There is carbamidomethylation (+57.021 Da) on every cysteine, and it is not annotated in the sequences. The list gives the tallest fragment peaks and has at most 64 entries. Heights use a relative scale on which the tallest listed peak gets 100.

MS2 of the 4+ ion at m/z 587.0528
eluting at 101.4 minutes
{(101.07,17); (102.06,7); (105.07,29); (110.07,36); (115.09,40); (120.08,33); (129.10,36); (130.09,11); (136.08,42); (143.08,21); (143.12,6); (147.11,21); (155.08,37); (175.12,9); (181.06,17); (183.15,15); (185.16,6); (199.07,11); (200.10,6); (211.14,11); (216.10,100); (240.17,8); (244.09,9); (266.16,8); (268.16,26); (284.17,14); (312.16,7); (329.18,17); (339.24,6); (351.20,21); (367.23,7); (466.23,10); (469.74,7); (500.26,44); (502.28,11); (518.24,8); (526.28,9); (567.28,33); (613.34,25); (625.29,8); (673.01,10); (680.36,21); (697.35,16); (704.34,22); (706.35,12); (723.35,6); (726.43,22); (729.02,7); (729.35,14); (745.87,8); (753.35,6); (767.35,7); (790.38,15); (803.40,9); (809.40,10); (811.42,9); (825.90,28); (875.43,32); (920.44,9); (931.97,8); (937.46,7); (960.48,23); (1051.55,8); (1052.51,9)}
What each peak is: 147.11: y1; 284.17: y2; 502.28: y4; 704.34: y6; 803.40: y7; 790.38: y14(2+); 825.90: y15(2+); 875.43: y16(2+); 931.97: y17(2+); 960.48: y18(2+); 673.01: y19(3+); 216.10: b2; 329.18: b3; 129.10: y1-H2O; 130.09: y1-NH3; 266.16: y2-H2O; 753.35: y13-NH3(2+); 199.07: b2-NH3; 466.23: b5-NH3; 155.08: PG internal; 183.15: LP-CO internal; 211.14: LP internal; 268.16: LPG internal; 367.23: PGIV internal; 101.07: imm(Q); 110.07: imm(H); 120.08: imm(F); 136.08: imm(Y)
Match: SQLPGIVAGGRDDLYVSDAFHK
Estimated confidence: 99%
Mods: none
Formula: C104H161N29O33
Theoretical neutral mass: 2344.1812 Da
Precursor error: +0.4 ppm
Bond coverage: 12 of 21
Order not fixed by the main ion series: S1-Q2, G9-Y15, S17-D18, A19-F20
Probable co-eluting peptide: AAQDSDLVKHEVDQELTDGFK [z=4] - 143.08: b2; 351.20: y3; 567.28: y5; 680.36: y6; 809.40: y7; 937.46: y8

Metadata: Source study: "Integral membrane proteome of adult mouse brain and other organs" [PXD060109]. organism=Mus musculus. The protease here was trypsin.